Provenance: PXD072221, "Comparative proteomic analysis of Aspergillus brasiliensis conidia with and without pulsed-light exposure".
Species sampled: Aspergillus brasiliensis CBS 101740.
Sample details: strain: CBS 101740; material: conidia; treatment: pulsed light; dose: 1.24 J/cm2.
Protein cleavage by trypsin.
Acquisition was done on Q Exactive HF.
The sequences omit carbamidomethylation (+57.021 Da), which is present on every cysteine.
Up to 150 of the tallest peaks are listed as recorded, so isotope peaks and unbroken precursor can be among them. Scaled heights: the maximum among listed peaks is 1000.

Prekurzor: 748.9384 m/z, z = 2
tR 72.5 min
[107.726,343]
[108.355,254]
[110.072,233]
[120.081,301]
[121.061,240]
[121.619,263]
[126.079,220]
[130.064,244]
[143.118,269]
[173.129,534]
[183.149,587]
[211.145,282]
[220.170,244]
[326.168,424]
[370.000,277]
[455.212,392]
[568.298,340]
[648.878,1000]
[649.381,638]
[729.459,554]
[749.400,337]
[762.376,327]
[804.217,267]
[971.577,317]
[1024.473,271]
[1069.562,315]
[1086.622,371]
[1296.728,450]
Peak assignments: 729.46 y6; 971.58 y8 +EI; 1086.62 y9 +D; 1296.73 y11 +PL; 648.88 y11++; 173.13 a2; 326.17 int. PLD; 455.21 int. PLDE; 568.30 int. PLDEI; 649.38 y11++ 13C
Suggested sequence: SIPLDEIIEIARK, 90%
Molecular formula: C67H117N17O21; Calculated monoisotopic mass: 1495.8610 Da; Backbone bonds with an ion: 4 of 12; Source protein: 60S ribosomal protein L12 (ASPBRDRAFT_27974, A0A1L9UTF8); Protein's organism: Aspergillus brasiliensis; Precursor neutral mass: 1495.862 Da; Order not fixed by the main ion series: S1-I2, P3-L4, E6-I7, I8-K13